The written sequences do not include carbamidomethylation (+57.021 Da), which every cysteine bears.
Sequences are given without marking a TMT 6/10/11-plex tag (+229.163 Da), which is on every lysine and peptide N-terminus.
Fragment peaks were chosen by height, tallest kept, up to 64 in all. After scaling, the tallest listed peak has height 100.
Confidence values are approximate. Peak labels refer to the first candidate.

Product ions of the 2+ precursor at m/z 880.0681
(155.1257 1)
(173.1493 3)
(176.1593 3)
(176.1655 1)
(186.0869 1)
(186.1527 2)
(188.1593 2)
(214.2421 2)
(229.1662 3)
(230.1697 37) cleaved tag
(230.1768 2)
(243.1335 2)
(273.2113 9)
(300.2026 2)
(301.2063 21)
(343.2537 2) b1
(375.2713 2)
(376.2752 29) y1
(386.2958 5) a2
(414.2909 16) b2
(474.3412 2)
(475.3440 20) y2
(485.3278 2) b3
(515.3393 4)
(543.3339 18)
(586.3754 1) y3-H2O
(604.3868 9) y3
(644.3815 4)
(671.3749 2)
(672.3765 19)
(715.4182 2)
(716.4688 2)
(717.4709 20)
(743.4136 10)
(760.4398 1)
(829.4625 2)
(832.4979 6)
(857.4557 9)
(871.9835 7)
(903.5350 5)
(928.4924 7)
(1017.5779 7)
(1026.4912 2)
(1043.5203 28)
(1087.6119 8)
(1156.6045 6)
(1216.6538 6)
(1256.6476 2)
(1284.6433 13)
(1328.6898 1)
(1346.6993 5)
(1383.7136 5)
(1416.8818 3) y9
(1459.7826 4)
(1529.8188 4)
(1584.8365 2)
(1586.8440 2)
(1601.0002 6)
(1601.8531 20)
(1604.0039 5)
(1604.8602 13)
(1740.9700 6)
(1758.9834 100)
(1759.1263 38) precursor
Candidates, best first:
1. LAALEKAEVK (prob. 0.90)
Formula: C72[13C]12H146N15[15N]3O21; Bond coverage: 6 of 9; Taxon: Homo sapiens; Observed mass: 1758.122 Da

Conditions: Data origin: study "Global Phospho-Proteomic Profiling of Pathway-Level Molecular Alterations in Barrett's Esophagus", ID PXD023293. Organism: Homo sapiens. Sample details: material: esophageal biopsy; multiplexed: Barrett's esophagus, paired adjacent normal and non-Barrett's control biopsies. Digestion protease: trypsin. Run on Q Exactive HF-X. The peak lists were processed by MaxQuant, which moves fragments of known charge to their 1+ m/z.